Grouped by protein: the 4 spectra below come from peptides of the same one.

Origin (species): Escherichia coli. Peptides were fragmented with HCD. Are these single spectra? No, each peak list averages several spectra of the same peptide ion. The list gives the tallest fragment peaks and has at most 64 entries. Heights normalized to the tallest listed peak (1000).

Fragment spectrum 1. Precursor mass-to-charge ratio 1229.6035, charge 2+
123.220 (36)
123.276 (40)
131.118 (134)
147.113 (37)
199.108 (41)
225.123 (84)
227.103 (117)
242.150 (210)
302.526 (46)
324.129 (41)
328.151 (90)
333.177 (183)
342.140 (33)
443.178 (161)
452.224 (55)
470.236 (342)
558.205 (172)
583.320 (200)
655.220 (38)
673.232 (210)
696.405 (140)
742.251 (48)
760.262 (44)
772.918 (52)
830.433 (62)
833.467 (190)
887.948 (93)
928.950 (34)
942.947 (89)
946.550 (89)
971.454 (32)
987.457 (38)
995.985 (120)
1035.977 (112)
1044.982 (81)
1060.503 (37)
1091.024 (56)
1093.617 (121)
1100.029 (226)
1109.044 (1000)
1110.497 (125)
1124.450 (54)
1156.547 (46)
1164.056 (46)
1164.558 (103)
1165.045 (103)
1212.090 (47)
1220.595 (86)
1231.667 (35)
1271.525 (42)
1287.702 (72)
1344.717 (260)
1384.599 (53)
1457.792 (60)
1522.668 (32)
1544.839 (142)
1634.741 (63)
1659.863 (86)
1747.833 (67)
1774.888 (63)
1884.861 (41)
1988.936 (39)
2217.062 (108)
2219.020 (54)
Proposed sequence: IQPETDDDSIGGHFLHLLHGEK (99%)
Explained peaks: y1 147.113, int. PE-28 199.108, b2-17 225.123, int. PE 227.103, b2 242.150, int. HGE 324.129, int. PET 328.151, y3 333.177, int. PETD 443.178, y4-18 452.224, y4 470.236, int. PETDD 558.205, y5 583.320, int. PETDDD 673.232, y6 696.405, y14^2 772.918, y15^2 830.433, y7 833.467, y16^2 887.948, y8 946.550, y18^2 995.985, y19^2 1060.503, y9 1093.617, y20-18^2 1100.029, y20^2 1109.044, b21^2 1156.547, y21-18^2 1164.056, y21-17^2 1164.558, y21-17^2 M+1 1165.045, precursor-18^2 1220.595, y11 1287.702, y12 1344.717, y13 1457.792, y14 1544.839, y15 1659.863, y16 1774.888, y20 2217.062

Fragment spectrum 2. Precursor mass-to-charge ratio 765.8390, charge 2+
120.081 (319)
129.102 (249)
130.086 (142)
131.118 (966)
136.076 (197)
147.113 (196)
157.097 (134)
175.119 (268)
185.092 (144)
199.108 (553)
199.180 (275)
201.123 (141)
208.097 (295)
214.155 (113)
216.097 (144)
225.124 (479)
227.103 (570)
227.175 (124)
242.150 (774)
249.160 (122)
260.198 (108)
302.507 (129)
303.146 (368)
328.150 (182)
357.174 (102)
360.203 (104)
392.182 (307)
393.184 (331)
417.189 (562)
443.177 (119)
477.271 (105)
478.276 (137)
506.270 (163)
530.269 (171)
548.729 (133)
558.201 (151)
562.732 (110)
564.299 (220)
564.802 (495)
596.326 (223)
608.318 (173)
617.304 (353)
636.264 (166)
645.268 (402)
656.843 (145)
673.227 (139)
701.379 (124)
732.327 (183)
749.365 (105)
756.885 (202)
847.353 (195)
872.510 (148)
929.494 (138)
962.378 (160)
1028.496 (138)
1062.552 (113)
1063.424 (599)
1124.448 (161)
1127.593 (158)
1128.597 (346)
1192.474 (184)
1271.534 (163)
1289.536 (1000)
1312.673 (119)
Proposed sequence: IQPETDDDSIGGHF (99%)
Explained peaks: imm. F 120.081, a2 214.155, b2-17 225.124, b2 242.150, y2 303.146, int. PET 328.150, y4 417.189, int. PETD 443.177, y5 530.269, int. PETDD 558.201, y6 617.304, y12-18^2 636.264, y12^2 645.268, int. PETDDD 673.227, y7 732.327, y8 847.353, y9 962.378, y10 1063.424, y11 1192.474, y12-18 1271.534, y12 1289.536

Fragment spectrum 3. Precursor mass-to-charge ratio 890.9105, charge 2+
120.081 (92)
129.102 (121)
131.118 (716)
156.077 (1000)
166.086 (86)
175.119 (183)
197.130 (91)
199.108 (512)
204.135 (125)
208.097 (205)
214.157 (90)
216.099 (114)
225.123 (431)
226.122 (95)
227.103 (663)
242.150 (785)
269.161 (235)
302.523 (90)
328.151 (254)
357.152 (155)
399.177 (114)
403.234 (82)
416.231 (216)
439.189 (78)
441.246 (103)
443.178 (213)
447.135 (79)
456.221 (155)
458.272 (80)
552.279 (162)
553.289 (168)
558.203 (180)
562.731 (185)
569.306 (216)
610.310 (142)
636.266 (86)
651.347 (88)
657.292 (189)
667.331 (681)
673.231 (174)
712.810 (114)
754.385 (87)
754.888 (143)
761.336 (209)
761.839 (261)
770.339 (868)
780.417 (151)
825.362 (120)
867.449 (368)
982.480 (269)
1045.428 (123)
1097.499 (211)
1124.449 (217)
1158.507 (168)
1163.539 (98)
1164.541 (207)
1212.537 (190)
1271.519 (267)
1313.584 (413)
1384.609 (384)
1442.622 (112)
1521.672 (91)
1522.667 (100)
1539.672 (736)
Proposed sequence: IQPETDDDSIGGHFLH (99%)
Explained peaks: imm. F 120.081, y1 156.077, int. PE-28 199.108, a2 214.157, b2-17 225.123, int. QP 226.122, int. PE 227.103, b2 242.150, y2 269.161, int. PET 328.151, int. GGHF 399.177, y3 416.231, int. PETD 443.178, int. TDDD 447.135, y4 553.289, int. PETDD 558.203, y5 610.310, y12^2 657.292, y6 667.331, int. PETDDD 673.231, y13-18^2 712.810, y14-18^2 761.336, y14-18^2 M+1 761.839, y14^2 770.339, y7 780.417, y15-18^2 825.362, y8 867.449, y9 982.480, y10 1097.499, y11 1212.537, y12 1313.584, y13 1442.622, y14-18 1521.672, y14-18 M+1 1522.667, y14 1539.672

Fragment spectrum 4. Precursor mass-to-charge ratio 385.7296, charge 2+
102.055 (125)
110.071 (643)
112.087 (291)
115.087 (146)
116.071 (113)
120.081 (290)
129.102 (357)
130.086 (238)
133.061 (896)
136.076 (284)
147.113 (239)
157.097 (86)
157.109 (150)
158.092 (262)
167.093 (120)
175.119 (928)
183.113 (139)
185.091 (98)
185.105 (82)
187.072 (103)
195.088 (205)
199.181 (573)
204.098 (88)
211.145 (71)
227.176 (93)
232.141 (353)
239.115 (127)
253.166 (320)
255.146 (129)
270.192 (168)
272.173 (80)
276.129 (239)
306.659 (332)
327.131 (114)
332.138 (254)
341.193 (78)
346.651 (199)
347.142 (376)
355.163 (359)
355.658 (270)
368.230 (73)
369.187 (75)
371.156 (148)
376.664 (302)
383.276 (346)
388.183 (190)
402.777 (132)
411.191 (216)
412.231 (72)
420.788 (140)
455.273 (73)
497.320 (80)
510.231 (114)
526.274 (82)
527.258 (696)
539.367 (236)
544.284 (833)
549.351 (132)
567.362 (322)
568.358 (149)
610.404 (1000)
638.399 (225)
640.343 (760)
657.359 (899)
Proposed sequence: IIRPSAN (98%)
Explained peaks: imm. R-17 112.087, y1 133.061, y2-17 187.072, a2 199.181, y2 204.098, b2 227.176, int. RPS 341.193, y4-17 371.156, b3 383.276, y4 388.183, int. RPSA 412.231, y5-18 526.274, y5-17 527.258, a5 539.367, y5 544.284, b5-18 549.351, b5 567.362, b5 M+1 568.358, a6 610.404, b6 638.399, y6-17 640.343

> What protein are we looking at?
2-methylcitrate synthase (prpC, P31660).

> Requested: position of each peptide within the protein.
IQPETDDDSIGGHF (160-173), IQPETDDDSIGGHFLH (160-175), IQPETDDDSIGGHFLHLLHGEK (160-181), IIRPSAN (367-373).

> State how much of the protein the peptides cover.
Covered residues: 29/389 (7%).